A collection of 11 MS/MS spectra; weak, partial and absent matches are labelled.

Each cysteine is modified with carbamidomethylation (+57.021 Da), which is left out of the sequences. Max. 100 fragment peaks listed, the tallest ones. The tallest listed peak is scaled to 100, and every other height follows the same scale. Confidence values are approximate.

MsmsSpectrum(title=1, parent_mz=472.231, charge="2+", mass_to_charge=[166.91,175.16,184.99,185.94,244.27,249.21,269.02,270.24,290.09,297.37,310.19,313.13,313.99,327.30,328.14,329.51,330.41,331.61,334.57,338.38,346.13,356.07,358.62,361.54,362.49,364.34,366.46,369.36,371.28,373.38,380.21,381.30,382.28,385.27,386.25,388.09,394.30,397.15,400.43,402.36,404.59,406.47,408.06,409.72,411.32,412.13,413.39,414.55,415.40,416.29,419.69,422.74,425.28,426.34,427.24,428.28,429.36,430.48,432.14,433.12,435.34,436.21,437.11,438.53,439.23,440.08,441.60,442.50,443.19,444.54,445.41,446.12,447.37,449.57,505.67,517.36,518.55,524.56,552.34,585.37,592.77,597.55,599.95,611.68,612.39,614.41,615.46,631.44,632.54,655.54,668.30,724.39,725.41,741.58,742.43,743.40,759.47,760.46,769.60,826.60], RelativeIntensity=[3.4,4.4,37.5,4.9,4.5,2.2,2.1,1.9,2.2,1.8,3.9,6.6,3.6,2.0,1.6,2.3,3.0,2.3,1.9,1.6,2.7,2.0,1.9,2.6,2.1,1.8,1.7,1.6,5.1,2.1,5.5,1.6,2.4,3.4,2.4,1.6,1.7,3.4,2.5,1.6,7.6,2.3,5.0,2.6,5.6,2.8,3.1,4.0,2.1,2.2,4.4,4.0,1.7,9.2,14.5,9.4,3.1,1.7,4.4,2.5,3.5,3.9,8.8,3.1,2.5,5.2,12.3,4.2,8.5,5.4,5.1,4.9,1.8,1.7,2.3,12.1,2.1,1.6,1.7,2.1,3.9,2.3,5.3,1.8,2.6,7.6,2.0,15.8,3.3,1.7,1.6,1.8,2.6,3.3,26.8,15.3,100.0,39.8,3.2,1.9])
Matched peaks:
- 175.16: y1 +R
- 631.44: y5
- 759.47: y6 +K
- 437.11: y7 2+ +I
- 184.99: b2 +AI
- 769.60: b7
- 244.27: y2-H3PO4
- 402.36: y4-H3PO4
- 742.43: y6-NH3
- 426.34: b4-H2O
- 427.24: b4-NH3
- 632.54: y5 isotope
- 743.40: y6-NH3 isotope
- 760.46: y6 isotope
Candidate peptides:
  AIKMASS[Phospho]R 75%
  AIKMAS[Phospho]SR 25%

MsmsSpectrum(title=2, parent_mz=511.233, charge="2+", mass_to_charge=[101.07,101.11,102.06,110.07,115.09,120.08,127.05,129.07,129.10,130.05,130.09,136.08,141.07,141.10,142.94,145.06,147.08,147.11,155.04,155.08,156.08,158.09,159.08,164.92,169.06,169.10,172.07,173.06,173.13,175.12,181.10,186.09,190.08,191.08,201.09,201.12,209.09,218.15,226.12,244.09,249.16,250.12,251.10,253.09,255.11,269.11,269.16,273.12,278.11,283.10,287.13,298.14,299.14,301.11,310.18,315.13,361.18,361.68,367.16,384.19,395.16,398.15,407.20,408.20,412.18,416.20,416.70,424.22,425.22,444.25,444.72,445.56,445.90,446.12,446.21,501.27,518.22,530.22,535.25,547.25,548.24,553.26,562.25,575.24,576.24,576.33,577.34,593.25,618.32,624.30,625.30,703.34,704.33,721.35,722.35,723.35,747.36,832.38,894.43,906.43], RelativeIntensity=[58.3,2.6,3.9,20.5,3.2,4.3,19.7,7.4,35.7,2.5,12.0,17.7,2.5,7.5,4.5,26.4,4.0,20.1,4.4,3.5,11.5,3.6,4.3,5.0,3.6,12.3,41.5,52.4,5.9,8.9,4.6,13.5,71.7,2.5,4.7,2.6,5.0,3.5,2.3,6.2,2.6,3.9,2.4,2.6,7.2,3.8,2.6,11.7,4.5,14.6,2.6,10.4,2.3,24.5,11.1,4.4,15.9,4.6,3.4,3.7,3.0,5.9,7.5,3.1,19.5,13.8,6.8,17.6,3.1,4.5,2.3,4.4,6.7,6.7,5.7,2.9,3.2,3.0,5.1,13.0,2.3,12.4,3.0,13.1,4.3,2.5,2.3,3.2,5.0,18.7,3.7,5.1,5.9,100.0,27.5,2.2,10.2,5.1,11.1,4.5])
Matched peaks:
- 147.11: y1 +K
- 218.15: y2 +A
- 315.13: y3 +P
- 298.14: b3 +EAP
- 395.16: b4 +P
- 129.10: y1-H2O
- 398.15: y4-H3PO4
- 624.30: y6-H3PO4
- 721.35: y7-H3PO4
- 173.06: a2
Candidate peptides:
  EAPPET[Phospho]PAK at M+2 99%

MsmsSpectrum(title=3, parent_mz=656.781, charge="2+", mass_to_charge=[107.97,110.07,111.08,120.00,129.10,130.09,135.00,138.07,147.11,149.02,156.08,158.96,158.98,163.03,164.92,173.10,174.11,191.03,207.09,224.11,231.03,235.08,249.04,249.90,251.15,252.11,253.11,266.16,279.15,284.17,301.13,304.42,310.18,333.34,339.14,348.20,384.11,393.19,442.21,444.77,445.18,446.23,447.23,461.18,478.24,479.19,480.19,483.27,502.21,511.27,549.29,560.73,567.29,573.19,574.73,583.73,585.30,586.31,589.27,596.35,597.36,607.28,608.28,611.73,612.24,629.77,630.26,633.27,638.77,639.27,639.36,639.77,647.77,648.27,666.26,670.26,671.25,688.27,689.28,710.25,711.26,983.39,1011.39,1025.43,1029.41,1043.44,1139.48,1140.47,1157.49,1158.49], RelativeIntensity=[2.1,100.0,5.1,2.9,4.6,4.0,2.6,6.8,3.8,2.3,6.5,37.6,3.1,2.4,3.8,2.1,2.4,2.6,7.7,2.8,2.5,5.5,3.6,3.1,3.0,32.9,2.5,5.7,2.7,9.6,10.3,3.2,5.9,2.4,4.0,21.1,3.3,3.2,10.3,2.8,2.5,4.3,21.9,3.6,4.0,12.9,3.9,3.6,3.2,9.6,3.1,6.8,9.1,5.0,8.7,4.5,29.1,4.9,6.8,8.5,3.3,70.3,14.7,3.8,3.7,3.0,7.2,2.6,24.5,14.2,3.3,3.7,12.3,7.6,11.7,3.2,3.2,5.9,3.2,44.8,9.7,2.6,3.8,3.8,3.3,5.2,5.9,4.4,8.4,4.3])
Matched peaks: -
Candidate peptides: no peptide assigned

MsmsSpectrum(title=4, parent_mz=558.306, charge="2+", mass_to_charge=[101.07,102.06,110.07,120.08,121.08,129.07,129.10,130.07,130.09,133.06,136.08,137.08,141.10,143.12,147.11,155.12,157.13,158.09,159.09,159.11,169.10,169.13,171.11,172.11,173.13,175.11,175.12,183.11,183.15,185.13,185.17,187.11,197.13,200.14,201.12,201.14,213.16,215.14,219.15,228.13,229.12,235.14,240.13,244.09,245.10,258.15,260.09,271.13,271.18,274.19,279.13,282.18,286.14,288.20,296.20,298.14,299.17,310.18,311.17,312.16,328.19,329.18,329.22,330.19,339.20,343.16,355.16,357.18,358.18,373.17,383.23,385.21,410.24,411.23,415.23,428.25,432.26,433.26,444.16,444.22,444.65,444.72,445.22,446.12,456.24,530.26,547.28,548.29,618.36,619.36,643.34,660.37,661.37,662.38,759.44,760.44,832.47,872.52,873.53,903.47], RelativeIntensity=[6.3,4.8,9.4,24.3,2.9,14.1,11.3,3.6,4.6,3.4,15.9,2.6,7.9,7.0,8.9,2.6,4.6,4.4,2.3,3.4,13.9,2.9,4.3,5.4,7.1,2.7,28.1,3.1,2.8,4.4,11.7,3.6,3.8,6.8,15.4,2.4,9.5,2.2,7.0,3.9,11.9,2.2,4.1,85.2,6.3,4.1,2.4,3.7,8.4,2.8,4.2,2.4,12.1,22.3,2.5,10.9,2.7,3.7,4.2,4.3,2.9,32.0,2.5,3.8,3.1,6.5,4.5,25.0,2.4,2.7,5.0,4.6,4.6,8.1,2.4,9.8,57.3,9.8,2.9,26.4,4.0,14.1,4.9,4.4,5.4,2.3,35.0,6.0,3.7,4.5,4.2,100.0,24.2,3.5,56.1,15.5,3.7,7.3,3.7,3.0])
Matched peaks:
- 175.12: y1 +R
- 547.28: y3 +EY[Phospho]
- 660.37: y4 +L
- 759.44: y5 +V
- 872.52: y6 +L
- 530.26: y3-NH3
- 643.34: y4-NH3
- 548.29: y3 isotope
- 661.37: y4 isotope
- 760.44: y5 isotope
- 873.53: y6 isotope
Candidate peptides:
  LKLVLEY[Phospho]R at M+2 90%

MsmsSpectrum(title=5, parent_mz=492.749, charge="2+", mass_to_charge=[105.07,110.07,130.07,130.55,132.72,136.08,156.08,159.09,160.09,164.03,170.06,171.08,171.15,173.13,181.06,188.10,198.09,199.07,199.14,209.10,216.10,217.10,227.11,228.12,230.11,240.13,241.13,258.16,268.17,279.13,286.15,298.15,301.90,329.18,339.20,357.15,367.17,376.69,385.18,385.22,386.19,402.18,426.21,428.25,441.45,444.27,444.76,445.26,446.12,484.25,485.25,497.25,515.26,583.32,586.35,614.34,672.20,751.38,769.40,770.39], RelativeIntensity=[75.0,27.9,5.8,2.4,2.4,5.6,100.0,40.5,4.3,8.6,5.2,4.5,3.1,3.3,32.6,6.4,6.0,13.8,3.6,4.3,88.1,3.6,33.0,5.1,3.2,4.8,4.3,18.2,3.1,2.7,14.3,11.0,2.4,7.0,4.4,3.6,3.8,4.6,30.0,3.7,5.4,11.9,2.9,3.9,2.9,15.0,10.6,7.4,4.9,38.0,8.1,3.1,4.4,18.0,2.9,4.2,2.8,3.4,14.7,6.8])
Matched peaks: -
Candidate peptides: unassigned

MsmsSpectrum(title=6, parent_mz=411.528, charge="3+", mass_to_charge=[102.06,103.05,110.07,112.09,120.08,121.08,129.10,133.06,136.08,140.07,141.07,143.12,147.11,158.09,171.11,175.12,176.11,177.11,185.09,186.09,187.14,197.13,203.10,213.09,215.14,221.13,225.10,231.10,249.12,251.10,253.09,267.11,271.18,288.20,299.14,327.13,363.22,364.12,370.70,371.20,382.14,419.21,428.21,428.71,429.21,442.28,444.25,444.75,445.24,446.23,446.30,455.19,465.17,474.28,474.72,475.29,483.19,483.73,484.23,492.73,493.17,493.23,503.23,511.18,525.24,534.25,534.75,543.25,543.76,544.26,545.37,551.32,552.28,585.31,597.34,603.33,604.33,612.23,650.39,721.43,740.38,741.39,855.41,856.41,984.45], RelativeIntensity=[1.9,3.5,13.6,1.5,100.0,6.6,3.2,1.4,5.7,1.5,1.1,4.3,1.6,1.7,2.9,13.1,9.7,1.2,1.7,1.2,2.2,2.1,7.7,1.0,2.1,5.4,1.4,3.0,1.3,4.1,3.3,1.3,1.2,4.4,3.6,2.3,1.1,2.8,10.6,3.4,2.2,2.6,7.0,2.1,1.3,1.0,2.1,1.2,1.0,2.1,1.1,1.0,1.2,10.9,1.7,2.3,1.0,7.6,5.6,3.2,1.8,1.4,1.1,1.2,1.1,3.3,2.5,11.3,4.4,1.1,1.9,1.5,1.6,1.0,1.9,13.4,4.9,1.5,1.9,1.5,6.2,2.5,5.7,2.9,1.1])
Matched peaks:
- 175.12: y1 +R
- 288.20: y2 +L
- 740.38: y5 +ERS[Phospho]
- 370.70: y5 2+
- 855.41: y6 +D
- 428.21: y6 2+
- 543.25: y8 2+ +TK
- 231.10: b2-H2O
- 474.28: b4-H2O
- 603.33: b5-H2O
- 120.08: a1
- 221.13: a2
- 604.33: b5-H2O isotope
- 741.39: y5 isotope
- 856.41: y6 isotope
Candidate peptides:
  M[Oxidation]TKDERS[Phospho]LR at M+1 99%

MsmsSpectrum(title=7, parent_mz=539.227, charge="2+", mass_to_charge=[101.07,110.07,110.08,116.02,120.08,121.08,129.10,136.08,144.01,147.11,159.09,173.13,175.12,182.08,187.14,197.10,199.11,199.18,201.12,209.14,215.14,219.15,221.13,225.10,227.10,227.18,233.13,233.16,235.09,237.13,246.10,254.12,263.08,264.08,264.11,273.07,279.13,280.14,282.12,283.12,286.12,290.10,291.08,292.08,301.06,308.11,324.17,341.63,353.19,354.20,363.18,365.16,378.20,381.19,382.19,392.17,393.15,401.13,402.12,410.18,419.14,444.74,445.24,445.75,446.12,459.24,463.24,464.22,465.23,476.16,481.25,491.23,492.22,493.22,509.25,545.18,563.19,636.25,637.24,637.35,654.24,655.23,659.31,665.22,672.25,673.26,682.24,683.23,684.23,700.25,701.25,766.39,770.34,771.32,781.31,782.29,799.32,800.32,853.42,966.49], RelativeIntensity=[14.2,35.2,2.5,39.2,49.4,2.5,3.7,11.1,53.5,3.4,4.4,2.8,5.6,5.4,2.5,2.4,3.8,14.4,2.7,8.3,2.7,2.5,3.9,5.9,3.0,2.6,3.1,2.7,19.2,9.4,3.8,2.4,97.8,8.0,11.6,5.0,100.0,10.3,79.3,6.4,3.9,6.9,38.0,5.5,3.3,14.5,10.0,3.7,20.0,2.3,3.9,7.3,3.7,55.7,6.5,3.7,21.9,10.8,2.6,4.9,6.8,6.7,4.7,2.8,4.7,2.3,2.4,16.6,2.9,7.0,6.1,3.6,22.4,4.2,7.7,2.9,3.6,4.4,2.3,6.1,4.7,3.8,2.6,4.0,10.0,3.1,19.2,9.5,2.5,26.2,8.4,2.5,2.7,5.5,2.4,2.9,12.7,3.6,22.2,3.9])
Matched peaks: -
Candidate peptides: no confident match

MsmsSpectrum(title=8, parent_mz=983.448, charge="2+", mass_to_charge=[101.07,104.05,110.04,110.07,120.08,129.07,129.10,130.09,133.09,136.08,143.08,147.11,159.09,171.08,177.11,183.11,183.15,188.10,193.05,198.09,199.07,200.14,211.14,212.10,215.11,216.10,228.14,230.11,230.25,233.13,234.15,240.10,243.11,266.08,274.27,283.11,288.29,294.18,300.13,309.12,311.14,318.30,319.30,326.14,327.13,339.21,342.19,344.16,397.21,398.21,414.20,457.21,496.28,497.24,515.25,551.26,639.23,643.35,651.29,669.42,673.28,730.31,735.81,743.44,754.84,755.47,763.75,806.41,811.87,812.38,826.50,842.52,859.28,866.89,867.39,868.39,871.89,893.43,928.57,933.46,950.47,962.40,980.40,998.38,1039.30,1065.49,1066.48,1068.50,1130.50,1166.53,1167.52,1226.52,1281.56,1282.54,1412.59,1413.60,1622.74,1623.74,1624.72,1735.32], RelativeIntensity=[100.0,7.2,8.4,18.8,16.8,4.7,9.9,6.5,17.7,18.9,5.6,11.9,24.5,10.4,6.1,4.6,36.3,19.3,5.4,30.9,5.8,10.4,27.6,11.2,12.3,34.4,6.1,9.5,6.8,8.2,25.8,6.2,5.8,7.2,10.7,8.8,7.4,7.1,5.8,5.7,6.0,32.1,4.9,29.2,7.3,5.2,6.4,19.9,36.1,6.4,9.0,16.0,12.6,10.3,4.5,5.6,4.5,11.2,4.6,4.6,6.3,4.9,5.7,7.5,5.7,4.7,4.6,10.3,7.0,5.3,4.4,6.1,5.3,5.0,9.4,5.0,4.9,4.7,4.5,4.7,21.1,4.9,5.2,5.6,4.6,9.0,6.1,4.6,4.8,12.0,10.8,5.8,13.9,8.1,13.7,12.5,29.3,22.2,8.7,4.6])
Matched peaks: -
Candidate peptides: unidentified

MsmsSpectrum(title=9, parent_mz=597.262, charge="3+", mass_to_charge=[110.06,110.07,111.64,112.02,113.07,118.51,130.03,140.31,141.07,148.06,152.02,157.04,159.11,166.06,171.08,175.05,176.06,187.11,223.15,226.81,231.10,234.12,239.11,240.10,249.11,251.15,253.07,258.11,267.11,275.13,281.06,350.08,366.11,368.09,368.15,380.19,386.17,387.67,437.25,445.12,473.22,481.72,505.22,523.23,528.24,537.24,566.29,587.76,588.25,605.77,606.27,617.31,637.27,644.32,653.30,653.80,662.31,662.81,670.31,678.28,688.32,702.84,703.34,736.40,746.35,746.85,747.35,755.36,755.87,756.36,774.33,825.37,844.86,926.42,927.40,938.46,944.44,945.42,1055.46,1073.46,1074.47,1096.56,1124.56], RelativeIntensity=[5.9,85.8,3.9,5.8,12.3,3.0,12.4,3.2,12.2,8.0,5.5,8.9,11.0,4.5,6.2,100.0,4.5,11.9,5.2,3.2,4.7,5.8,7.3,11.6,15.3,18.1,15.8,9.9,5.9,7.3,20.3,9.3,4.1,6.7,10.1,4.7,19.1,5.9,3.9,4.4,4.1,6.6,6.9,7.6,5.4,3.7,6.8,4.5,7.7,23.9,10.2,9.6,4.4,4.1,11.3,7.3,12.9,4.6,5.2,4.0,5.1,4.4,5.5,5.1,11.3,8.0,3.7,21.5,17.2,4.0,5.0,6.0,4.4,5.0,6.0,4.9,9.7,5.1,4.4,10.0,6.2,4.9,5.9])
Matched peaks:
- 175.05: y1 +R
- 926.42: y7
- 605.77: y9 2+ +RQ
- 662.31: y10 2+ +L
- 755.36: y12 2+ +AD
- 350.08: b3 +T[Phospho]PA
- 368.15: b6 2+ +DLR
- 157.04: y1-H2O
- 653.30: y10-H2O 2+
- 746.35: y12-H2O 2+
- 617.31: b11-H3PO4 2+
- 251.15: a2
Candidate peptides:
  T[Phospho]PADLRQLINEDS[Phospho]R at M+2 55%
  T[Phospho]PADLRQLIN[Deamidated]EDS[Phospho]R at M+1 35%
  T[Phospho]PADLRQ[Deamidated]LINEDS[Phospho]R at M+1 5%

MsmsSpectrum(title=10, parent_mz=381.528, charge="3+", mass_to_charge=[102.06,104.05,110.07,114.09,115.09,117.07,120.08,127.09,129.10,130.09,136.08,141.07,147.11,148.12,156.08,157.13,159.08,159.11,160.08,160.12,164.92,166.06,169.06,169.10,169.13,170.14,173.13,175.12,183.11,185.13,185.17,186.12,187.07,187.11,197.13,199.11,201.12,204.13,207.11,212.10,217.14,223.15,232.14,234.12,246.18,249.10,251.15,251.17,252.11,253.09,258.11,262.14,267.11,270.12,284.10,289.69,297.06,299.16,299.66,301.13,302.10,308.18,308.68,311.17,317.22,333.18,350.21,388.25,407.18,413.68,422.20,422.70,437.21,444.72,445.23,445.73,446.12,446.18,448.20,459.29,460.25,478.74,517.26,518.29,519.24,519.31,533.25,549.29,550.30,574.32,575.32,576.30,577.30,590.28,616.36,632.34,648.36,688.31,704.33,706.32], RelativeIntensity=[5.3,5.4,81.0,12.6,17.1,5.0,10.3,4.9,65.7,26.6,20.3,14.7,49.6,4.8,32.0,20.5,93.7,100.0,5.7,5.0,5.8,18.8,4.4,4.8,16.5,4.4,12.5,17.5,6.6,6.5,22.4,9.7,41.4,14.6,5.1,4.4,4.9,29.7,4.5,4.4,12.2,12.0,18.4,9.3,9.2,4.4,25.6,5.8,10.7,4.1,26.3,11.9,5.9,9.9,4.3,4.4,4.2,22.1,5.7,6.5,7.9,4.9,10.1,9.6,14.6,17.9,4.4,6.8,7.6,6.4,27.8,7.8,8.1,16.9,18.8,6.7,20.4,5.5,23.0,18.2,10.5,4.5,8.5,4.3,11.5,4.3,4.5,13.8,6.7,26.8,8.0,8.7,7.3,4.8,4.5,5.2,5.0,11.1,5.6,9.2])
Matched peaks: -
Candidate peptides: no reliable match

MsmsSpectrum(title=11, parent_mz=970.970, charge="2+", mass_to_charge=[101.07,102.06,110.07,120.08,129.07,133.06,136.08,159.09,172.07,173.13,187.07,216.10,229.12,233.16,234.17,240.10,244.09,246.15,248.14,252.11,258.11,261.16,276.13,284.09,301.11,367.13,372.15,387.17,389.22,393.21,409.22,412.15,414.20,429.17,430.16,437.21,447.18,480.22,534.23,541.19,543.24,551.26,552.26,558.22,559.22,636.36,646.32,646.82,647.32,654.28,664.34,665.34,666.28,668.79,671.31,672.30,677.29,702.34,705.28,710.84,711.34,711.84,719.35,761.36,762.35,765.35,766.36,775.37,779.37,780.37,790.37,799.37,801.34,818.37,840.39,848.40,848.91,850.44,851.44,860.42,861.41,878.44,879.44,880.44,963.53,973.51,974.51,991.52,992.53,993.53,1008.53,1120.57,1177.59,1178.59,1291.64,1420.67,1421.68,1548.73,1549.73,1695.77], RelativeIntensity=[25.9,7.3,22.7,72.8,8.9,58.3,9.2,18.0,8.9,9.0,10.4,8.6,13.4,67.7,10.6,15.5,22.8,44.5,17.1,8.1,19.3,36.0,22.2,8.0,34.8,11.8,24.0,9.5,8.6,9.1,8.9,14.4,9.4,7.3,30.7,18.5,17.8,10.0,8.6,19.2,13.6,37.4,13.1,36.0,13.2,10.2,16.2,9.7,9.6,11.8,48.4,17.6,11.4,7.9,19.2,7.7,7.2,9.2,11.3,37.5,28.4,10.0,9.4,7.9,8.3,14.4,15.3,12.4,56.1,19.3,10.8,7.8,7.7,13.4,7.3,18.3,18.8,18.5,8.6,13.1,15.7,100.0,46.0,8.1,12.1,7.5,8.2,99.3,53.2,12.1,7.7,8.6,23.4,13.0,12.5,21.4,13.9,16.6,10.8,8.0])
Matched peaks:
- 276.13: y2 +EK
- 992.53: y9
- 1291.64: y12 +LVS
- 646.32: y12 2+
- 1420.67: y13 +E
- 710.84: y13 2+
- 775.37: y14 2+ +E
- 848.91: y15 2+ +F
- 762.35: b5
- 861.41: b6 +V
- 129.07: y1-H2O
- 258.11: y2-H2O
- 429.17: y4-NH3
- 974.51: y9-H2O
- 216.10: a1
- 120.08: immonium F
- 993.53: y9 isotope
- 1421.68: y13 isotope
Candidate peptides:
  Y[Phospho]FEELVSASFLQLGEK at M+1 45%
  YFEELVS[Phospho]ASFLQLGEK at M+1 40%
  YFEELVSAS[Phospho]FLQLGEK at M+1 10%

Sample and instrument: The biological source of the sample is Oryza sativa. Data were collected on LTQ Orbitrap Velos. Low-resolution MS/MS; allow 0.5 m/z on fragment masses.